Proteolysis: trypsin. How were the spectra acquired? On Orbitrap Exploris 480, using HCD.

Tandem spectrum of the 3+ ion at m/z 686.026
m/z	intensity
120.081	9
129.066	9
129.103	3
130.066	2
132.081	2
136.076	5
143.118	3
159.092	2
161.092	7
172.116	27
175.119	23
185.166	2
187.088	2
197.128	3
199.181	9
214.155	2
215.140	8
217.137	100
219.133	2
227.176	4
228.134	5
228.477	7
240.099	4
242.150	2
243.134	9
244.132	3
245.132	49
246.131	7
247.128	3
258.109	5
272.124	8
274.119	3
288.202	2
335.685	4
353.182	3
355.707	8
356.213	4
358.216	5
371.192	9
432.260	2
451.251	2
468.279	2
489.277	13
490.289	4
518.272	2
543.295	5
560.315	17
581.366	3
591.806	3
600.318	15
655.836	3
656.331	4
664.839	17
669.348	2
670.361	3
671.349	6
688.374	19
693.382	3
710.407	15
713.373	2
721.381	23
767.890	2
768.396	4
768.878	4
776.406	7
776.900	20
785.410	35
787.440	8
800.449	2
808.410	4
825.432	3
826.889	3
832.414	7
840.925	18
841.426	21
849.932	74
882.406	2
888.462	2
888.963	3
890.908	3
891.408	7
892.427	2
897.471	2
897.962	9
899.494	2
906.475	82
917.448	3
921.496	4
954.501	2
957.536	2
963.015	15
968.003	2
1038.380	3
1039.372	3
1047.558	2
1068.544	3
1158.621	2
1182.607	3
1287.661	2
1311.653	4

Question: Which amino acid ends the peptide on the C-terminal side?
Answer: R, that is, arginine.

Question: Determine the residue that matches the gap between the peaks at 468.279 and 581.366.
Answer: The interval measures 113.087 and matches leucine or isoleucine (L/I), residue mass 113.084.

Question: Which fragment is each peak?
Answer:
| m/z | ion |
|---|---|
| 120.08 | imm(F) |
| 175.12 | y1 |
| 199.18 | internal-LI-CO |
| 214.16 | internal-QL-CO |
| 215.14 | internal-IE-CO |
| 217.14 | a2 |
| 227.18 | internal-LI |
| 240.10 | internal-EQ-H2O |
| 242.15 | internal-QL |
| 243.13 | internal-IE |
| 245.13 | b2 |
| 258.11 | internal-EQ |
| 353.18 | internal-IEQ-H2O |
| 355.71 | y5^2 |
| 358.22 | b3 |
| 371.19 | internal-IEQ |
| 451.25 | y3-NH3 |
| 468.28 | y3 |
| 543.30 | y8^2 |
| 581.37 | y4 |
| 591.81 | y9-NH3^2 |
| 600.32 | y9^2 |
| 655.84 | y10-H2O^2 |
| 656.33 | y10-NH3^2 |
| 664.84 | y10^2 |
| 693.38 | y5-NH3 |
| 710.41 | y5 |
| 721.38 | y11^2 |
| 776.41 | y12-H2O^2 |
| 776.90 | y12-NH3^2 |
| 785.41 | y12^2 |
| 808.41 | y6-NH3 |
| 825.43 | y6 |
| 840.93 | y13-H2O^2 |
| 841.43 | y13-NH3^2 |
| 849.93 | y13^2 |
| 897.47 | y14-H2O^2 |
| 897.96 | y14-NH3^2 |
| 906.48 | y14^2 |
| 921.50 | y7-NH3 |
| 954.50 | y15-NH3^2 |
| 963.02 | y15^2 |
| 1182.61 | y9-NH3 |
| 1311.65 | y10-NH3 |

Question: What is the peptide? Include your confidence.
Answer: MLIEQLENFLDEIHRR
P(correct): 0.99

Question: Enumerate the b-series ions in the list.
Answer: b2 and b3.

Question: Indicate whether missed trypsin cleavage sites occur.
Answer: No cut occurred after R15, so the count is 1.

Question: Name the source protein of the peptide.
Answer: Integrator complex subunit 6 (INTS6, Q9UL03), residues 862 to 877.

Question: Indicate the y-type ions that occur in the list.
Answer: y1, y3, y4, y5, y6, y8, y9, y10, y11, y12, y13, y14 and y15.